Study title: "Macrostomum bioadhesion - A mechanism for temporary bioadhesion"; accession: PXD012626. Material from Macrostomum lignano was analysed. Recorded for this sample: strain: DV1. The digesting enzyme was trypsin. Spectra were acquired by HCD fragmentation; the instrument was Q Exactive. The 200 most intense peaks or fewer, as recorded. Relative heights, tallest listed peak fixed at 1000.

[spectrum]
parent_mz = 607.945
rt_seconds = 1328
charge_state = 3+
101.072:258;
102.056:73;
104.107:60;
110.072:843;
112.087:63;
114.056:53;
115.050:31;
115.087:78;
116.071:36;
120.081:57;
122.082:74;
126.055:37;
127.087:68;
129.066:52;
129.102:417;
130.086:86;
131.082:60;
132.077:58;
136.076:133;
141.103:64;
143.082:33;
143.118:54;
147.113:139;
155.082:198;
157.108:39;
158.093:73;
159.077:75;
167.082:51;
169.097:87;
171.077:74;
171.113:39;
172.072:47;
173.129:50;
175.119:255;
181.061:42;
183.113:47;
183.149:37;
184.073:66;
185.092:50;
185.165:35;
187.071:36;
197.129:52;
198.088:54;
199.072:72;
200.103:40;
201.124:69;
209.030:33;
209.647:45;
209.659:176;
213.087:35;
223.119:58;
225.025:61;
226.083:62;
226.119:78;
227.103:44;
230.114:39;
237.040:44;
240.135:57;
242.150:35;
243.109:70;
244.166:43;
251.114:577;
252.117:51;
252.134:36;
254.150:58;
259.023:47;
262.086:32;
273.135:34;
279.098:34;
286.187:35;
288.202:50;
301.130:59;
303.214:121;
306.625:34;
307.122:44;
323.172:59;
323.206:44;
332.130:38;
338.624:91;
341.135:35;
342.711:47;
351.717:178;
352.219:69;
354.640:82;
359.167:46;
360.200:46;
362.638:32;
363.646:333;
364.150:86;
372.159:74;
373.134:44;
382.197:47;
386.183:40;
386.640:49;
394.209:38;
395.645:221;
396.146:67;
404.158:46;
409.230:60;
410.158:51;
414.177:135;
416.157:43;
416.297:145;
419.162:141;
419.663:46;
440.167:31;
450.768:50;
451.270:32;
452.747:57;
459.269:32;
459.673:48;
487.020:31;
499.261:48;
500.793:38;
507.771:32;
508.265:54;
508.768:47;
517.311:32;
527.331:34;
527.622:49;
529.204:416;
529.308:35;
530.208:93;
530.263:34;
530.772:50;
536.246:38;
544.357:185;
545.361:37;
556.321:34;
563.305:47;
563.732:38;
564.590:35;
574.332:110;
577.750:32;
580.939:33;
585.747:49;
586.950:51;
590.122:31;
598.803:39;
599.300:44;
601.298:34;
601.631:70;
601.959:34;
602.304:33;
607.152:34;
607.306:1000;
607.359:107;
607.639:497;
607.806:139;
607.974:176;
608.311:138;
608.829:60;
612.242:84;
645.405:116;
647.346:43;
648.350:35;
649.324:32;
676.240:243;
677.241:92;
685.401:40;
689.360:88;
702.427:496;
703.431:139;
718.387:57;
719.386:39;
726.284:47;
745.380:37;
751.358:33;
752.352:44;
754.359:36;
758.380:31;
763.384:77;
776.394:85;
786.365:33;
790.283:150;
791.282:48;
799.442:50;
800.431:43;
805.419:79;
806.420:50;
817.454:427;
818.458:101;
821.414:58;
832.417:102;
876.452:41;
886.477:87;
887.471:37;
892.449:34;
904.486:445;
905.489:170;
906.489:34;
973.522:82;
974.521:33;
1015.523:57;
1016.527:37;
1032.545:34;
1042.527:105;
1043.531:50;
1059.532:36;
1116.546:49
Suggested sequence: (+42.01)-AHYDM(+15.99)NQSDGTQLRK
Confidence: secure
Modifications: acetylation on the N-terminus and oxidation on M5 | Calculated mass: 1820.8112 Da | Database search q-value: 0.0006 | Observed mass: 1820.813 Da | Order not shown by the fragments: none
Marked peaks: 101.072 immonium Q; 110.072 immonium H; 112.087 immonium R-NH3; 114.056 b1; 129.102 y1-H2O; 130.086 y1-NH3; 131.082 int(GT-CO); 136.076 immonium Y; 147.113 y1; 159.077 int(GT); 223.119 a2; 230.114 int(TQ); 242.150 int(QL); 243.109 int(NQ); 251.114 b2; 252.117 b2 M+1; 262.086 int(M(+15.99)N); 273.135 int(HY-CO); 279.098 int(YD); 286.187 y2-NH3; 301.130 int(HY); 303.214 y2; 323.206 y5 2+; 338.624 b5 2+; 342.711 y6-H2O 2+; 351.717 y6 2+; 352.219 y6 2+ M+1; 386.183 a3; 386.640 b6-H2O 2+; 395.645 b6 2+; 396.146 b6 2+ M+1; 409.230 y7 2+; 414.177 b3; 416.157 int(HYD); 416.297 y3; 452.747 y8 2+; 459.673 b7 2+; 507.771 y9-H2O 2+; 508.265 y9-NH3 2+; 508.768 y9-NH3 2+ M+1; 527.331 y4-NH3; 529.204 b4; 530.208 b4 M+1; 544.357 y4; 545.361 y4 M+1; 612.242 b5-CH4SO; 645.405 y5; 676.240 b5; 677.241 b5 M+1; 685.401 y6-NH3; 702.427 y6; 703.431 y6 M+1; 726.284 b6-CH4SO; 754.359 y13-CH4SO 2+; 786.365 y13 2+; 790.283 b6; 791.282 b6 M+1; 799.442 y7-H2O; 800.431 y7-NH3; 817.454 y7; 818.458 y7 M+1; 886.477 y8-H2O; 904.486 y8; 905.489 y8 M+1; 906.489 y8 M+2; 1015.523 y9-NH3; 1016.527 y9-NH3 M+1; 1032.545 y9